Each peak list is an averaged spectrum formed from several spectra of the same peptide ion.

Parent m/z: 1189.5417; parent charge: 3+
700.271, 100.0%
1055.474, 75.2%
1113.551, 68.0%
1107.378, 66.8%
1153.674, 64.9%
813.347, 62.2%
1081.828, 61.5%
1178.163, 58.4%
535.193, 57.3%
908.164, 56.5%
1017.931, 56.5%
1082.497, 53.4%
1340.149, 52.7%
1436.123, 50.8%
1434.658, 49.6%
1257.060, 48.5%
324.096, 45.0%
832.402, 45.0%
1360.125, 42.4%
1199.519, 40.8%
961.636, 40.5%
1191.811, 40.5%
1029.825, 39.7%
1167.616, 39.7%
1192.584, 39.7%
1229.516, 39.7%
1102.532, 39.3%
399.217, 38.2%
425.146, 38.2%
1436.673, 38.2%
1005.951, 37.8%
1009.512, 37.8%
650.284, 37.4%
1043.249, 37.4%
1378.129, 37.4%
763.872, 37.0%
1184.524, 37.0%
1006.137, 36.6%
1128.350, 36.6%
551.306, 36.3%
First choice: YC(+57.02)TQFIEIC(+57.02)VMLC(+57.02)ADHGPC(+57.02)VSGAHNSIVTAR
Confidence in the match: 60%
Peaks accounted for: 1081.828 -> y29^3+; 324.096 -> b2; 425.146 -> b3; 700.271 -> b5; 813.347 -> b6; 1055.474 -> b8; 535.193 -> b4-18

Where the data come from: Sampled organism(s): Zea mays. MS/MS fragmentation: CID.